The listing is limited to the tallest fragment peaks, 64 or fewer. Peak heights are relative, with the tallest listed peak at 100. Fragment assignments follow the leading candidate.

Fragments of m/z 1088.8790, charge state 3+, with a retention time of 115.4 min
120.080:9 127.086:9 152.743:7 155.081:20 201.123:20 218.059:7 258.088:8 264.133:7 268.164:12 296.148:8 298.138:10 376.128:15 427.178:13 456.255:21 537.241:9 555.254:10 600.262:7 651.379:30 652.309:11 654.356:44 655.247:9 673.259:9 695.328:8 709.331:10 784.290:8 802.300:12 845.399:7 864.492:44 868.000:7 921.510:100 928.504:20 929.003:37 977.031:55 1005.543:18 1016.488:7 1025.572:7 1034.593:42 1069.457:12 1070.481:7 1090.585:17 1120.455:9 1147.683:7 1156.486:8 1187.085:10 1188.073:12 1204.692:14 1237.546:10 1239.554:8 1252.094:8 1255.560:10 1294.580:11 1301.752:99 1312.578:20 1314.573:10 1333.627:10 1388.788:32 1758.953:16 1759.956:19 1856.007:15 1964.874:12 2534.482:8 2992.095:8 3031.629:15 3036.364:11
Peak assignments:
456.255,y4
654.356,y6 +PT
864.492,y8 +PL
921.510,y9 +G
1034.593,y10 +L
1147.683,y11 +L
1204.692,y12 +G
1301.752,y13 +P
651.379,y13 2+
1388.788,y14 +S
1758.953,y17 +PC(+57.02)L
1856.007,y18 +P
928.504,y18 2+
977.031,y19 2+ +P
1005.543,y20 2+ +G
218.059,b2 +GC(+57.02)
376.128,b4 +GT
673.259,b7 +PEA
802.300,b8 +E
1069.457,b11 +GPL
1156.486,b12 +S
1255.560,b13 +V
1312.578,b14 +G
655.247,b7-H2O
784.290,b8-H2O
1237.546,b13-H2O
1294.580,b14-H2O
127.086,internal GP-CO
155.081,internal GP
201.123,internal LS
258.088,internal PC(+57.02)
268.164,internal GPL
298.138,internal PEA
427.178,internal PEAE
555.254,internal PPC(+57.02)LS
652.309,internal PPPC(+57.02)LS
929.003,y18 2+ iso1
1759.956,y17 iso1
Possible identities:
1. GC(+57.02)GTPEAEGPLSVGPPPC(+57.02)LSPGLLGPLPTPSPR, probability 0.99
Chemical formula: C143H230N38O45S2 | Theoretical neutral mass: 3263.6319 Da | Precursor mass error: -5.1 ppm | Intensity explained: 78% | Bond coverage: 19 of 32 | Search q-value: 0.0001 | Taxon: Mus musculus

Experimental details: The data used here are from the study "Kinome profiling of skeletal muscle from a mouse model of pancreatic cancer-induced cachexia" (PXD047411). The sample material stems from Mus musculus. Recorded for this sample: strain: C57BL/6J; material: quadriceps muscle; extract: multiplexed kinase inhibitor bead enrichment. Proteins were subjected to digestion with trypsin. The instrument in this experiment was Q Exactive HF; ions were fragmented by HCD.